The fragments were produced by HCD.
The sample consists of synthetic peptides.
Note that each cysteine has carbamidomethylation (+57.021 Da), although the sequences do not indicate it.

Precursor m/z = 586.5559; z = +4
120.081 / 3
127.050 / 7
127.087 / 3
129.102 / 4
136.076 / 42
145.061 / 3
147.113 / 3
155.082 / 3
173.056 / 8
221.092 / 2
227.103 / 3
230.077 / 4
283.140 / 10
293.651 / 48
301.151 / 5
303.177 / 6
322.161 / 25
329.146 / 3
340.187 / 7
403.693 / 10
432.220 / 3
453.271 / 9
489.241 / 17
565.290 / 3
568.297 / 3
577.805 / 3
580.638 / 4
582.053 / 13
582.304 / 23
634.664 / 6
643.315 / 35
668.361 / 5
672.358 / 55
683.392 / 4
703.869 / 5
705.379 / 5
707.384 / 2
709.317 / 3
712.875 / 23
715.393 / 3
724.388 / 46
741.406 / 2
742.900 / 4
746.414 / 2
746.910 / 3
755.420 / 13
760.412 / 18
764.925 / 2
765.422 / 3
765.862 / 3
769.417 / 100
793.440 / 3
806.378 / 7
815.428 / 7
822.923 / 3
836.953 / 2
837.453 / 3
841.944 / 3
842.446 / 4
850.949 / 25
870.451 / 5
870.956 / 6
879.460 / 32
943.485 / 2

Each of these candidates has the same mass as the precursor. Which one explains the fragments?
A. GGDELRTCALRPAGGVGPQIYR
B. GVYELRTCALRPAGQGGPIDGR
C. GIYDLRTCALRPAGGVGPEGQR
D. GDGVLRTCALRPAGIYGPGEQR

Choice D (GDGVLRTCALRPAGIYGPGEQR).

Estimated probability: 0.99
Assignments:
127.087: GP-CO internal
136.076: immonium Y
145.061: a2
155.082: GP internal
173.056: b2
221.092: YG internal
230.077: b3
293.651: y5²⁺
301.151: a4
303.177: y2
322.161: y6²⁺
329.146: b4
403.693: y7²⁺
432.220: y3
489.241: y4
582.053: p-H2O⁴⁺
582.304: p-NH3⁴⁺
634.664: y17³⁺
643.315: y6
672.358: y18³⁺
703.869: b14-H2O²⁺
705.379: y19³⁺
707.384: y13²⁺
712.875: b14²⁺
724.388: y20³⁺
742.900: y14²⁺
760.412: b15-H2O²⁺
769.417: b15²⁺
806.378: y7
822.923: y15²⁺
841.944: b16-H2O²⁺
842.446: b16-H2O²⁺ M+1
850.949: b16²⁺
870.451: b17-H2O²⁺
870.956: b17-H2O²⁺ M+1
879.460: b17²⁺